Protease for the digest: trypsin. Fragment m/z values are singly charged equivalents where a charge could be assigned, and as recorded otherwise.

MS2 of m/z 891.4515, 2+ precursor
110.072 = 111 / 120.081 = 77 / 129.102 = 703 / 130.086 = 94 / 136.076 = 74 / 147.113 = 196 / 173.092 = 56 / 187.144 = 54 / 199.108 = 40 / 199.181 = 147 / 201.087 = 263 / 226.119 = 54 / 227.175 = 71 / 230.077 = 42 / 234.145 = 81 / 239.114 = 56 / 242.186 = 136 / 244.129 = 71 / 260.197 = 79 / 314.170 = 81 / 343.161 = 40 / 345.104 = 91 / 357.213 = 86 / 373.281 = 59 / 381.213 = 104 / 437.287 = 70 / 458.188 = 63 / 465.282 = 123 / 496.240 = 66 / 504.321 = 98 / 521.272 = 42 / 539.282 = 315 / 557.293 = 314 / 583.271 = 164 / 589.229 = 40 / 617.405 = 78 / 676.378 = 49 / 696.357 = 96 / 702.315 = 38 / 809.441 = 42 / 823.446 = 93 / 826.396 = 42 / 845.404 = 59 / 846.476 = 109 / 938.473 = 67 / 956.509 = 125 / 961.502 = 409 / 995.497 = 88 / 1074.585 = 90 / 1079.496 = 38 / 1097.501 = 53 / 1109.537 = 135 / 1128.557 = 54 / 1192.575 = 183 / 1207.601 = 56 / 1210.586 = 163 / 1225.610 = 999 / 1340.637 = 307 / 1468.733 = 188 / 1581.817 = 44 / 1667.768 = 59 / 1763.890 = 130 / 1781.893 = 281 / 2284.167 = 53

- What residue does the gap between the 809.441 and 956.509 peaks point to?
  For a gap of 147.068, the match is phenylalanine (F), with residue mass 147.068.

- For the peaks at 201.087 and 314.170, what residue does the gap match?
  A gap of 113.083 fits leucine or isoleucine (L/I), residue mass 113.084.

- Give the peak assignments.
  147.113: y1; 234.145: y2; 381.213: y3; 496.240: y4; 583.271: y5; 696.357: y6; 809.441: y7; 956.509: y8; 1128.557: y10; 1225.610: y11; 1340.637: y12; 1468.733: y13; 1581.817: y14; 201.087: b2; 314.170: b3; 557.293: b5; 826.396: b8; 129.102: y1-H2O; 130.086: y1-NH3; 1207.601: y11-H2O; 539.282: b5-H2O; 173.092: a2; 1781.893: prec; 199.181: internal LL-CO; 227.175: internal LL; 242.186: internal IK; 244.129: internal KD; 357.213: internal IKD; 120.081: Imm-F

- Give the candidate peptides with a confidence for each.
  1) EAIKDPGDFLLSDFSK (99%)

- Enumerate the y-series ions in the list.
  y1, y2, y3, y4, y5, y6, y7, y8, y10, y11, y12, y13 and y14.

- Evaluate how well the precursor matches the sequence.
  The calculated value is m/z 891.4514, and the resulting error is +0.1 ppm.